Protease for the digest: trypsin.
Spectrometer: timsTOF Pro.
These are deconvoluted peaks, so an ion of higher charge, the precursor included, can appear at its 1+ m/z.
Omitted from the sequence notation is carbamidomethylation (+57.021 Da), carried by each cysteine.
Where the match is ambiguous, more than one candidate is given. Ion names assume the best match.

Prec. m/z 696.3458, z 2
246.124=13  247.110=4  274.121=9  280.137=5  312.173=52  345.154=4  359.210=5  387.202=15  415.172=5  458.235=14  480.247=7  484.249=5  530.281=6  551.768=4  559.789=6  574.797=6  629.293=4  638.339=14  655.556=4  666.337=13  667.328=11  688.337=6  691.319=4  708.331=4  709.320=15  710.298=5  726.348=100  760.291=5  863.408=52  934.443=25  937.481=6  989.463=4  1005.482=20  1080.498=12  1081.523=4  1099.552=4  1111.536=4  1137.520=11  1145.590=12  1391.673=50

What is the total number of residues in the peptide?
12 amino acid residues.

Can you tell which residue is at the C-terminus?
Arginine (R)

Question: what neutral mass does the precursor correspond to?
With 1.00728 as the proton mass, (m/z − 1.00728) × 2 = 1390.677 Da.

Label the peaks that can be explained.
a2 at 246.124; b2 at 274.121; int(AAH) at 280.137; y2 at 312.173; a3 at 359.210; b3 at 387.202; b4 at 458.235; y10^2 at 559.789; y5 at 629.293; a6 at 638.339; b6 at 666.337; y6-H2O at 708.331; y6-NH3 at 709.320; y6 at 726.348; y7 at 863.408; y8 at 934.443; y9 at 1005.482; b10 at 1080.498; p at 1391.673

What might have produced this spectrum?
CLLAAHPTTDHR (99%)

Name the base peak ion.
m/z: 726.348 | Ion: y6 | Description: the last 6 residues (PTTDHR), charge 1+

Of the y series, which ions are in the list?
y2, y5, y6, y7, y8, y9 and y10.